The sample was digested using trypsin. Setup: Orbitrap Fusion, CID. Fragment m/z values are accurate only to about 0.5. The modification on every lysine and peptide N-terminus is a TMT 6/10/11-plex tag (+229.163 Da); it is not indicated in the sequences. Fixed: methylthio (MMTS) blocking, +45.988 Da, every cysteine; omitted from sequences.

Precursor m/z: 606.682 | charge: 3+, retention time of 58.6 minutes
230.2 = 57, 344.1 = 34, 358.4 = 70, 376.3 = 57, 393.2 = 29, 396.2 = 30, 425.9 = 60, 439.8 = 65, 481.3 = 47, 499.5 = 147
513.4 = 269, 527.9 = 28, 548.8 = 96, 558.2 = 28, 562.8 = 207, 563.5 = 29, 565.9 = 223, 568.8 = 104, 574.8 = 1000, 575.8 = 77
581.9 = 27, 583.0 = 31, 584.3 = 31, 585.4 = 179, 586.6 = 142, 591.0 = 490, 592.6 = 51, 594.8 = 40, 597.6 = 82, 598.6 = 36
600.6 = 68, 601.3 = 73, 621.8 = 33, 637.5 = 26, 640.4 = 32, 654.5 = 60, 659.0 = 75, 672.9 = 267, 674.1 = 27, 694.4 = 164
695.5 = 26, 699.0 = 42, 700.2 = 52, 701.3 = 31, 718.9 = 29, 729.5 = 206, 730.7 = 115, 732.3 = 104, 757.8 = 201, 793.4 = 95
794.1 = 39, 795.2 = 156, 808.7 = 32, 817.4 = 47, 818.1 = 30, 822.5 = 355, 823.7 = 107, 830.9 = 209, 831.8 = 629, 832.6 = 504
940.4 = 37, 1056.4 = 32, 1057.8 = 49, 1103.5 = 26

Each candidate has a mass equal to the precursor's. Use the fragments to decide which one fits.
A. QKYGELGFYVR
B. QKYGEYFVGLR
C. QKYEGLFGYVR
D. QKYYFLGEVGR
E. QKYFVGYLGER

E, that is, QKYFVGYLGER.

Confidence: almost certain, 99%
Matched peaks:
| m/z | ion |
|---|---|
| 513.4 | b4++ |
| 562.8 | b5++ |
| 591.0 | b6++ |
| 637.5 | y5 |
| 672.9 | b7++ |
| 694.4 | y6 |
| 695.5 | y6 isotope |
| 729.5 | b8++ |
| 730.7 | y10++ |
| 757.8 | b9++ |
| 793.4 | y7 |
| 822.5 | b10++ |
| 940.4 | y8 |
| 1103.5 | y9 |